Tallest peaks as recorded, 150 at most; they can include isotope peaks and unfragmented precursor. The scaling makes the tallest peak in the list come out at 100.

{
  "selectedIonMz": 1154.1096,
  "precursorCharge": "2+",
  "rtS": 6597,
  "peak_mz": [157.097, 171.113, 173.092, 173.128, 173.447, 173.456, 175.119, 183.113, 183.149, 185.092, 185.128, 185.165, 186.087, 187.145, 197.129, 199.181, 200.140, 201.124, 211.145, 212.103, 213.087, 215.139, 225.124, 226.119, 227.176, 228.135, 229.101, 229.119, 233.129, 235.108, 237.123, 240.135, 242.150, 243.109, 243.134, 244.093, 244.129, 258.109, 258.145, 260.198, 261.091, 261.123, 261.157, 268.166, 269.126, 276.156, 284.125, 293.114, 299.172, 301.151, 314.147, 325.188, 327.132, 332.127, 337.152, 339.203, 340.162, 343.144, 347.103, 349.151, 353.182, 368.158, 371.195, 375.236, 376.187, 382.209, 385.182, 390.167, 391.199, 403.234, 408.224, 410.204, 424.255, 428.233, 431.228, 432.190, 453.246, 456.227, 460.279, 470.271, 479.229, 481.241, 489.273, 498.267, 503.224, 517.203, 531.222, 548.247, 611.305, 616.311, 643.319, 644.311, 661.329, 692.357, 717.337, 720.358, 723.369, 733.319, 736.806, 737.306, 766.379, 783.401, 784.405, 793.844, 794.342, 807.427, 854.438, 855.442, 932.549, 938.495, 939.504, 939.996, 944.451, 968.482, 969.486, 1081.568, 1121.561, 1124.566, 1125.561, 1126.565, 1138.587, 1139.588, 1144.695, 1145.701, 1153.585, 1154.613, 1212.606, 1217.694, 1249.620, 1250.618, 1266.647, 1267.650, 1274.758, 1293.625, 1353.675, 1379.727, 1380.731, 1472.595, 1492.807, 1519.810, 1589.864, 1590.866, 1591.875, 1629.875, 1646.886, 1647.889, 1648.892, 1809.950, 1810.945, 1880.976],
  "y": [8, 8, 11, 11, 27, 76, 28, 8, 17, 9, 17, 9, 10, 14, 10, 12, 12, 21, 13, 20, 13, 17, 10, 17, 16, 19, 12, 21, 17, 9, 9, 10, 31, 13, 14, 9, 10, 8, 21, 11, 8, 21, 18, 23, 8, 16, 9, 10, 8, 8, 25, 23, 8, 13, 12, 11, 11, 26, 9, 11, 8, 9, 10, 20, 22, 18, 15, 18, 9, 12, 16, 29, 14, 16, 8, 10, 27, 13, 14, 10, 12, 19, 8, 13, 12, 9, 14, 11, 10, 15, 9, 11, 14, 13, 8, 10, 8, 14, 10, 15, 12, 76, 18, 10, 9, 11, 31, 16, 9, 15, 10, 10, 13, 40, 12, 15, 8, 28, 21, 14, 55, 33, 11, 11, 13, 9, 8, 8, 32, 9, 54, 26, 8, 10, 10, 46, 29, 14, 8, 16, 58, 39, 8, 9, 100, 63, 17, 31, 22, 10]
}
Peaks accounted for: 175.119 y1, 375.236 y3, 783.401 y7, 854.438 y8, 968.482 y9, 1081.568 y10, 1138.587 y11, 1266.647 y12, 1379.727 y13, 1492.807 y14, 1589.864 y15, 1646.886 y16, 1809.950 y17, 1880.976 y18, 185.128 b2, 242.150 b3, 498.267 b6, 661.329 b7, 766.379 y7-NH3, 1121.561 y11-NH3, 1249.620 y12-NH3, 1629.875 y16-NH3, 410.204 b5-NH3, 481.241 b6-NH3, 643.319 b7-H2O, 644.311 b7-NH3, 470.271 a6, 243.109 int. GAN, 268.166 int. GPI, 299.172 int. IQG, 314.147 int. AGAN, 349.151 int. NAY, 382.209 int. NAPV, 431.228 int. YGPI, 784.405 y7 M+1, 855.442 y8 M+1, 969.486 y9 M+1, 1139.588 y11 M+1, 1250.618 y12-NH3 M+1, 1267.650 y12 M+1, 1380.731 y13 M+1, 1590.866 y15 M+1, 1591.875 y15 M+2, 1647.889 y16 M+1, 1648.892 y16 M+2, 1810.945 y17 M+1
Top hit: LAGANAYGPIIQGLNAPVN[-17.0265]DLSR
Posterior probability: 0.70
Competing matches: other [0.30]

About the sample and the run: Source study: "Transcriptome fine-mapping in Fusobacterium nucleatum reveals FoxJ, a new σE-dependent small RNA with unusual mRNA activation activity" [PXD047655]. organism=Fusobacterium nucleatum subsp. nucleatum ATCC 23726. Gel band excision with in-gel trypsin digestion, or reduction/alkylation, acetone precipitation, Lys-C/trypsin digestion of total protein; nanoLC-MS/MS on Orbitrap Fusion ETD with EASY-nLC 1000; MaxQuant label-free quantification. The sample: strain: ATCC 23726; material: cells; genome: NZ_CP028109.1. Proteins were subjected to digestion with trypsin. Data were collected with HCD fragmentation on Orbitrap Fusion.